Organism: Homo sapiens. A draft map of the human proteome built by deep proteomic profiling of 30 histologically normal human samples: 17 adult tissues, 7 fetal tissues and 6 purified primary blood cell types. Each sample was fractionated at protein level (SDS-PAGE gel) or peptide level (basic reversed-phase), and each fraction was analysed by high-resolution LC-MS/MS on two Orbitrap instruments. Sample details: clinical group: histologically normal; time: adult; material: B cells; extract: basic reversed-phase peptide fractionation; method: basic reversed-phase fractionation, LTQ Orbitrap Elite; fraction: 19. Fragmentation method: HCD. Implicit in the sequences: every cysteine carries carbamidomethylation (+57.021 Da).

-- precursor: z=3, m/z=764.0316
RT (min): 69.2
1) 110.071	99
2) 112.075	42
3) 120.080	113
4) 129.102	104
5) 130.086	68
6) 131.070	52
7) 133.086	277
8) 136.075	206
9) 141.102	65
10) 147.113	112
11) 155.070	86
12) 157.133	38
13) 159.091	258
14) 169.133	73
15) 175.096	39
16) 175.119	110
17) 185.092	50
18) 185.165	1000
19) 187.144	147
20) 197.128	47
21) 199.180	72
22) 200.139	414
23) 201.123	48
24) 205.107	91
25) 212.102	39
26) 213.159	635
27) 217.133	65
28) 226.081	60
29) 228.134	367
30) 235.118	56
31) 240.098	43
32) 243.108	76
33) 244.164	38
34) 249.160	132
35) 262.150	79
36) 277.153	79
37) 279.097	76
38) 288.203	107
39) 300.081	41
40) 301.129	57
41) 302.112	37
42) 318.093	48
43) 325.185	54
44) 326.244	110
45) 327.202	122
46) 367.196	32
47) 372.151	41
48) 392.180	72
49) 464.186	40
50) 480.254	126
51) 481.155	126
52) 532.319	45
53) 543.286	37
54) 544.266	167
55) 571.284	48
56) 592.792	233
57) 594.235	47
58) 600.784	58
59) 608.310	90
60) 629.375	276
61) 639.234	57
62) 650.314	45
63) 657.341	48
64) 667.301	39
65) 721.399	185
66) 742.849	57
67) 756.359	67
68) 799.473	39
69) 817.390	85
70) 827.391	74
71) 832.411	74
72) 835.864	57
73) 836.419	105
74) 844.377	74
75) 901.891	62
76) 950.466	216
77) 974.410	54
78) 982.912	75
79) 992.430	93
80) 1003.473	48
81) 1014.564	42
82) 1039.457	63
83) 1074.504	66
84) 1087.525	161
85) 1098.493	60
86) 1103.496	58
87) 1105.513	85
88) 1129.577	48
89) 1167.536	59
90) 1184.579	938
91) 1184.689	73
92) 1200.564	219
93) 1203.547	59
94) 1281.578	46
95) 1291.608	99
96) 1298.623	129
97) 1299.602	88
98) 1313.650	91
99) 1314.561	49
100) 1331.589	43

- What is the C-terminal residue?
  Arginine, R.

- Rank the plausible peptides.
  VIIYDSDWNPHNDIQAFSR
Reliability: almost certain

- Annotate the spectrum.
  - a2+, 185.165
- y10+, 1184.579
- b2+, 213.159
- Imm-W, 159.091
- y10++, 592.792
- y8+, 950.466
- Imm-Y, 136.075
- y6+, 721.399
- y9++, 544.266
- y9+, 1087.525
- internal-IY-CO, 249.160
- y11+, 1298.623
- y4+, 480.254
- internal-YDSD, 481.155
- Imm-F, 120.080
- b3+, 326.244
- y1+, 175.119
- y7+, 836.419
- Imm-H, 110.071
- y5+, 608.310
- internal-IY, 277.153
- y2+, 262.150
- internal-YD, 279.097
- y16++, 982.912
- internal-IYD, 392.180
- y17++, 1039.457
- b10+, 1203.547
- y10-NH3+, 1167.536
- y12++, 742.849
- internal-WN, 301.129
- internal-PH, 235.118
- y16-NH3++, 974.410
- internal-DSD, 318.093
- y11-NH3+, 1281.578
- internal-DSD-H2O, 300.081
- internal-PHND, 464.186
- internal-NP, 212.102
- internal-DW, 302.112

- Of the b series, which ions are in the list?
  b2, b3 and b10.